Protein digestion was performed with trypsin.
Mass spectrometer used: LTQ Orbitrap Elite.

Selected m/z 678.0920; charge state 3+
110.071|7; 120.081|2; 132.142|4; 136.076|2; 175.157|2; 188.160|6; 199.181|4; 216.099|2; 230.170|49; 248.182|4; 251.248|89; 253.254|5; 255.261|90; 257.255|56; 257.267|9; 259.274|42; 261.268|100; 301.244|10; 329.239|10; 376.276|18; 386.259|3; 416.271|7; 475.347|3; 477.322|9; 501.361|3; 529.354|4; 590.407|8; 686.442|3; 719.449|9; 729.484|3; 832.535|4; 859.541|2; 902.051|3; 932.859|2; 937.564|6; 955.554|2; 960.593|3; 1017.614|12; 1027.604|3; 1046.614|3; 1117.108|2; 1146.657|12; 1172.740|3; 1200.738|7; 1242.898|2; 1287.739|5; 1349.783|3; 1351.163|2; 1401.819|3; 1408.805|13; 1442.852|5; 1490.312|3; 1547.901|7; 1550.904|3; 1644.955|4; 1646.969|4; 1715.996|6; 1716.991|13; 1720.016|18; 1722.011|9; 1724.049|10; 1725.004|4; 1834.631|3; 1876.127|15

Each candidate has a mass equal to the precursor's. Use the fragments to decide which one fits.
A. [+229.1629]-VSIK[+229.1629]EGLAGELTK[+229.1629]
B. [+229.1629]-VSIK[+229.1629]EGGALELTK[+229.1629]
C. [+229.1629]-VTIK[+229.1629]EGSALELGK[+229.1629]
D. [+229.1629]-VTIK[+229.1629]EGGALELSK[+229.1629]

B. The b and y ion matches total 11 for A, 13 for B, 3 for C and 2 for D.

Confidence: secure, 99%
Assignments:
ion	m/z
tag ion	230.170
a1	301.244
b1	329.239
y1	376.276
b2	416.271
y2	477.322
a3	501.361
b3	529.354
y3	590.407
y4	719.449
y5	832.535
y7	960.593
y8	1017.614
y9	1146.657
a8	1172.740
b8	1200.738
b10	1442.852